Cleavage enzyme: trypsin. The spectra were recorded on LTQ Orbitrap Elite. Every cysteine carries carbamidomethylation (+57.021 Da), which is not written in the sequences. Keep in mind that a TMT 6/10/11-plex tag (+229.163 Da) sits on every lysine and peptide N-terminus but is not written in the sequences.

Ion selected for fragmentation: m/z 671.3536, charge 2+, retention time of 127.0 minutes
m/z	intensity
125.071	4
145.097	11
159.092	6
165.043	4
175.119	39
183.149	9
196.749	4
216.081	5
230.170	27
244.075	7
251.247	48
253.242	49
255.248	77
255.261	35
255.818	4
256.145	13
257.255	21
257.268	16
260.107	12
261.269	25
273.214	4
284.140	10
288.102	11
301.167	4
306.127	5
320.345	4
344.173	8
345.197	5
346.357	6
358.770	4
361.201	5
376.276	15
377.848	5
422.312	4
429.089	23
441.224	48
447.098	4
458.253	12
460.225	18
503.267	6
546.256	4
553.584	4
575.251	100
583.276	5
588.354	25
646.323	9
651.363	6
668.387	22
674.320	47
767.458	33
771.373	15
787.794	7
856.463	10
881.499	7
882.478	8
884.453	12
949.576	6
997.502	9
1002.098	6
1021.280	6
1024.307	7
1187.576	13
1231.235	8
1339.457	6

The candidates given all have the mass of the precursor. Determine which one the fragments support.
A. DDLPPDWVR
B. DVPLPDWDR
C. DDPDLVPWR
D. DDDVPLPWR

DDDVPLPWR (D). Matched b and y fragment ions: 5 for A, 3 for B, 8 for C and 13 for D.

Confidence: 0.99
Peak annotations: 175.12 (y1), 361.20 (y2), 458.25 (y3), 668.39 (y5), 767.46 (y6), 882.48 (y7), 997.50 (y8), 345.20 (b1), 460.23 (b2), 575.25 (b3), 674.32 (b4), 771.37 (b5), 884.45 (b6), 344.17 (y2-NH3), 441.22 (y3-NH3), 651.36 (y5-NH3), 646.32 (a4), 856.46 (a6), 159.09 (imm(W)), 230.17 (cleaved tag)